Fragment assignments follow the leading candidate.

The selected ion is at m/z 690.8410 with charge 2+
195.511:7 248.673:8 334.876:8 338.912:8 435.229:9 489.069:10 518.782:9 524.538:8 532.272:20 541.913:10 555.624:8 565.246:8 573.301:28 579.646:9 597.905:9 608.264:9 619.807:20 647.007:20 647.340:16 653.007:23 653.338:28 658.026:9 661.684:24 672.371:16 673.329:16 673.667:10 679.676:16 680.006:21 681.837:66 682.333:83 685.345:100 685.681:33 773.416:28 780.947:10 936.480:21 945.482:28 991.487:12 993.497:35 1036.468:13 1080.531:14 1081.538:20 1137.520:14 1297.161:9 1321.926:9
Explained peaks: y5 at 573.301 | b7 at 608.264 | y12(2+) at 619.807 | y6 at 672.371 | precursor-H2O(2+) at 681.837 | precursor-NH3(2+) at 682.333 | y7 at 773.416 | y8 at 936.480 | y9 at 993.497 | b11 at 1036.468 | y10 at 1080.531 | b12 at 1137.520
Candidate peptides:
  AAASSGYTVNNTPK (99%)
Mods: none | Precursor error: -0.5 ppm | Matched intensity: 39% | Cleavages seen: 9 of 13 | Species: Staphylococcus aureus | Cleavage: one end was not made by the enzyme

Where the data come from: The origin of the sample is Staphylococcus aureus. Sample conditions: strain: USA300 JE2; material: cells; medium: tryptic soy agar with 100 mM MgCl2; time: 24 h growth; extract: streptavidin enrichment of probe-labelled proteins. The peptides come from proteins digested with trypsin. Acquisition details: instrument LTQ Orbitrap, fragmentation CID.